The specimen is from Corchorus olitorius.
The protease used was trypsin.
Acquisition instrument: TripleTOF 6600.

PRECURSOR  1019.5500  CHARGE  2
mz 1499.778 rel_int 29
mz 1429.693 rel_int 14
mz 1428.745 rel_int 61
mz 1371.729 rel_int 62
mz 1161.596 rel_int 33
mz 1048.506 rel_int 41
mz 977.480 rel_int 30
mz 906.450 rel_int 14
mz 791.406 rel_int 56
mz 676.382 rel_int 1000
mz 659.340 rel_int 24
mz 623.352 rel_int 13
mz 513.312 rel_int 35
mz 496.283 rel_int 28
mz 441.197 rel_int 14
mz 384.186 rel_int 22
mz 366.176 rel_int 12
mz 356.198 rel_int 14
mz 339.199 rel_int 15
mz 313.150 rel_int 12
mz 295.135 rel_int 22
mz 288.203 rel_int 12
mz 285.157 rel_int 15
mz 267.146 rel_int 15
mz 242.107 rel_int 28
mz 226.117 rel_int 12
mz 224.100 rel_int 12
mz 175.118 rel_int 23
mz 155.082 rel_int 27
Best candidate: LIPGSAAGPLLAADDYPQIR [99%]
Chemical formula: C92H148N24O28 | Error: -2.0 ppm | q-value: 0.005 | Residues the ladder does not order: L1-A6, P9-L10, P17-Q18
Fragment assignments: int PG = 155.082 | y1 = 175.118 | int PQ = 226.117 | y2 = 288.203 | int PGSA = 313.150 | int PQI = 339.199 | int PGSAA = 384.186 | y4-NH3 = 496.283 | y4 = 513.312 | y5-NH3 = 659.340 | y5 = 676.382 | y6 = 791.406 | y7 = 906.450 | y8 = 977.480 | y9 = 1048.506 | y10 = 1161.596 | y12 = 1371.729 | y13 = 1428.745 | y14 = 1499.778